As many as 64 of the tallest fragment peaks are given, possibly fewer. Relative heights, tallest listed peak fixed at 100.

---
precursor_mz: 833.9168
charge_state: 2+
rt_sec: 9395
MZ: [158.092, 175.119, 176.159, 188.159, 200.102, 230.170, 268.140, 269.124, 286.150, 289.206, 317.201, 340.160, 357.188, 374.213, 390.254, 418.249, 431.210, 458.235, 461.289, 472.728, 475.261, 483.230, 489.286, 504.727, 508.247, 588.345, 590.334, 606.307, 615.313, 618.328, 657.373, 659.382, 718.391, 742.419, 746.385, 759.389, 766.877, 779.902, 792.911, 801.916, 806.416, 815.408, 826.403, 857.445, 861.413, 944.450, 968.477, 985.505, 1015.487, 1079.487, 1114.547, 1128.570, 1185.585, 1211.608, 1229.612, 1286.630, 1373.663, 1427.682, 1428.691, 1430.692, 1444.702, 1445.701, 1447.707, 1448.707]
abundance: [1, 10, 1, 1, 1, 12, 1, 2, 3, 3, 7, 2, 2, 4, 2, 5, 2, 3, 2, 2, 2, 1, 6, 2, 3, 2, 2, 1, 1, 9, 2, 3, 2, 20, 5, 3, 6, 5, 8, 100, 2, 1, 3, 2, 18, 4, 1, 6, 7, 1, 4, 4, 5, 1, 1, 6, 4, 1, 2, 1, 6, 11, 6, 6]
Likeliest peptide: (+229.16)-STAEQDM(+15.99)ALTAQR (very strong)
Modified residues: a TMT 6/10/11-plex tag on the N-terminus and oxidation on M7; Formula: C64[13C]4H116N19[15N]O26S; Monoisotopic mass: 1665.8195 Da; Share of listed intensity explained: 75%; Bonds covered: 11 of 12; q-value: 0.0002; Protein's organism: Chlamydomonas reinhardtii
Peaks accounted for: 175.119 (y1), 374.213 (y3), 475.261 (y4), 588.345 (y5), 659.382 (y6), 806.416 (y7), 317.201 (b1), 418.249 (b2), 489.286 (b3), 618.328 (b4), 746.385 (b5), 861.413 (b6), 1079.487 (b8), 158.092 (y1-NH3), 286.150 (y2-NH3), 357.188 (y3-NH3), 458.235 (y4-NH3), 742.419 (y7-CH4SO), 857.445 (y8-CH4SO), 985.505 (y9-CH4SO), 1114.547 (y10-CH4SO), 1185.585 (y11-CH4SO), 1286.630 (y12-CH4SO), 944.450 (b7-CH4SO), 1015.487 (b8-CH4SO), 1128.570 (b9-CH4SO), 1229.612 (b10-CH4SO), 289.206 (a1), 390.254 (a2), 461.289 (a3), 590.334 (a4), 718.391 (a5), 801.916 (precursor-CH4SO^2), 230.170 (whole tag)

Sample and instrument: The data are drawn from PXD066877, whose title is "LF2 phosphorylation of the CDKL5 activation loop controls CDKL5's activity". Material from Chlamydomonas reinhardtii was analysed. The digestion used trypsin. Fragmented using HCD.